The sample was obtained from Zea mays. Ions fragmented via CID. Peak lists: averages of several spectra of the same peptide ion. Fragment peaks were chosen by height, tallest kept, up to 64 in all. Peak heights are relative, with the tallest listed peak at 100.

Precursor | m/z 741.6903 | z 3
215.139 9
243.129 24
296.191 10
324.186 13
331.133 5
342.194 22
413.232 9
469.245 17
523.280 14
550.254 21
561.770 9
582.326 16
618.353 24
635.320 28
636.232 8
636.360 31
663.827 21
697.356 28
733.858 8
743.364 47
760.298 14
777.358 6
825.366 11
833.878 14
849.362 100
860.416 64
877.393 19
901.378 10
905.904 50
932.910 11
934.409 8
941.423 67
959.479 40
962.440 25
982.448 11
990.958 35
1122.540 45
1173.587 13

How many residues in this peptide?
Length: 20 residues.

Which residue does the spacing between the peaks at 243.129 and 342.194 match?
Taking the difference yields 99.065, in agreement with valine (V), residue mass 99.068.

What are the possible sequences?
ELVAGSNDDSIYVYDLHANK
Estimated probability: 0.99

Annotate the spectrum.
941.423: y17++
860.416: y7+
905.904: y16++
1122.540: y9+
959.479: y8+
990.958: y18++
697.356: y6+
243.129: b2+
342.194: b3+
877.393: y15++
469.245: y4+
582.326: y5+
833.878: y14++
324.186: b3-H2O+
982.448: y18-NH3++
932.910: y17-NH3++
825.366: y14-NH3++
901.378: b9+
413.232: b4+
561.770: y9++
215.139: a2+

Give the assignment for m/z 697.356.
The ion y6+ accounts for m/z 697.356: the last 6 residues (DLHANK), charge 1+.

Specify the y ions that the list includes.
y4, y5, y6, y7, y8, y9, y14, y15, y16, y17 and y18.

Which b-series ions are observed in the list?
b2, b3, b4 and b9.